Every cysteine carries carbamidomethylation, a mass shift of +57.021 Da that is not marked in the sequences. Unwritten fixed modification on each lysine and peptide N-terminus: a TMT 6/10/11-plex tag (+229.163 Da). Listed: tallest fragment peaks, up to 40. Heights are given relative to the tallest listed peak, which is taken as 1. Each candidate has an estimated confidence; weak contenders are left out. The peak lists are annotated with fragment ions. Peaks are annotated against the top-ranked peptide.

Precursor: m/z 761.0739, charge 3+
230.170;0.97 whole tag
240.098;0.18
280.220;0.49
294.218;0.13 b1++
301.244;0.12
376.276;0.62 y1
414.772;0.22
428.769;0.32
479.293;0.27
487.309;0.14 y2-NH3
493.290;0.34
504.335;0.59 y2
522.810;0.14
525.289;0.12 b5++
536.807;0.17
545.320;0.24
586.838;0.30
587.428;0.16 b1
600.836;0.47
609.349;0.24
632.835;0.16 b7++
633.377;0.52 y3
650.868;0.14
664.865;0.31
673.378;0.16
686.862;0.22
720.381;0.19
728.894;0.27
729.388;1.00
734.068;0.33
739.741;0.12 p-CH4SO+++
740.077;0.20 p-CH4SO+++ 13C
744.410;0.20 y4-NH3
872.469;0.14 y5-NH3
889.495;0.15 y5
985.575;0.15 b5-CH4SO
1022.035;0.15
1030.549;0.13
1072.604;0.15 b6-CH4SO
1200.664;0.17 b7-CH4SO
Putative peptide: KM[+15.9949]GEESQQQQEQK
Assignment confidence: firm
Mods: oxidation on M2
Calculated monoisotopic mass: 2280.1988 Da
Precursor error: +0.4 ppm
Bond coverage: 7 of 12
Protein: Regulating synaptic membrane exocytosis protein 2 (Rims2, Q9JIS1)
Position in protein: 74-86
Observed mass: 2280.200 Da

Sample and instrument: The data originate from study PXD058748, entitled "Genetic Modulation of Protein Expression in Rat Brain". Sample: Rattus norvegicus. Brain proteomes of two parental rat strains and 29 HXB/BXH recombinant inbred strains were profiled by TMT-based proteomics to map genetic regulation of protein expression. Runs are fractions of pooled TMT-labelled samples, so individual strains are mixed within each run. Sample details: material: whole brain. The digest was prepared with trypsin. Instrument = Orbitrap Fusion; fragmentation = HCD.